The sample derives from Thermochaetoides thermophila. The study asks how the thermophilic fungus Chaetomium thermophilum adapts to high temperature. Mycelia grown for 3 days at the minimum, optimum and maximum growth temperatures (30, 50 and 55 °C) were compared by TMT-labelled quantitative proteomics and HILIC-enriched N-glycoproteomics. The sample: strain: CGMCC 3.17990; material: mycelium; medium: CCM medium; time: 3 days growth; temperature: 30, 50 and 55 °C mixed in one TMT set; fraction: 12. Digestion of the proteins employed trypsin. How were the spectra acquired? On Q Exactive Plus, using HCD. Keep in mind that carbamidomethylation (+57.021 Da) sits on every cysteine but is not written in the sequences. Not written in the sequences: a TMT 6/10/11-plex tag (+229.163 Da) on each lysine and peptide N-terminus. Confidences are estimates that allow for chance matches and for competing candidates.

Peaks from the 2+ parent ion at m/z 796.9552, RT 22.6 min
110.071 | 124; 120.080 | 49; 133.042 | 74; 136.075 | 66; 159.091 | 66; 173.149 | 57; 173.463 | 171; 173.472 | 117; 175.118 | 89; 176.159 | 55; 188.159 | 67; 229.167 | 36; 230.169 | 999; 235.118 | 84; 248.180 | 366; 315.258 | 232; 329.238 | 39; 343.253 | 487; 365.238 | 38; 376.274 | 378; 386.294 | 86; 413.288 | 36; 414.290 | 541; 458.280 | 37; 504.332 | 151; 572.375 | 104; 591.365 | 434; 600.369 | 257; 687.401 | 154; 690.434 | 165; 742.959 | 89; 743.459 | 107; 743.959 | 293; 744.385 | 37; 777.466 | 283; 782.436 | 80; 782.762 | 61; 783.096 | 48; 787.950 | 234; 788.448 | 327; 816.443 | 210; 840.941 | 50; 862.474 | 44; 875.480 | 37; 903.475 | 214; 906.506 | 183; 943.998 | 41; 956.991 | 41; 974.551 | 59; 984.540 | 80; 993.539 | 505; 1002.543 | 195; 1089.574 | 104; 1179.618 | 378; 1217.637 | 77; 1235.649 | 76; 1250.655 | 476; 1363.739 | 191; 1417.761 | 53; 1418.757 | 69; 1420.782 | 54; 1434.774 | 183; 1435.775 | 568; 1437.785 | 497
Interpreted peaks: y1 +K at 376.274, y2 +Q at 504.332, y3 +S at 591.365, y4 +V at 690.434, y5 +S at 777.466, y6 +E at 906.506, y7 +S at 993.539, y8 +W at 1179.618, y9 +A at 1250.655, b1 +L at 343.253, b2 +A at 414.290, b3 +W at 600.369, b4 +S at 687.401, b5 +E at 816.443, b6 +S at 903.475, b7 +V at 1002.543, b8 +S at 1089.574, b9 +Q at 1217.637, b7-H2O at 984.540, a1 at 315.258, a2 at 386.294, a3 at 572.375, a6 at 875.480, a7 at 974.551, precursor-H2O++ at 787.950, precursor-NH3++ at 788.448, imm. W at 159.091, intact tag at 230.169
First choice: LAWSESVSQK, probability 99%
Modifications: only the fixed ones; Formula: C66[13C]8H119N15[15N]2O21; Mass error: -1.1 ppm; Bond coverage: 9 of 9; Protein: Trehalose-6-phosphate synthase-like protein (CTHT_0049680, G0SBC0); Residues: 441-450; Protein's organism: Chaetomium thermophilum; Order not fixed by the main ion series: none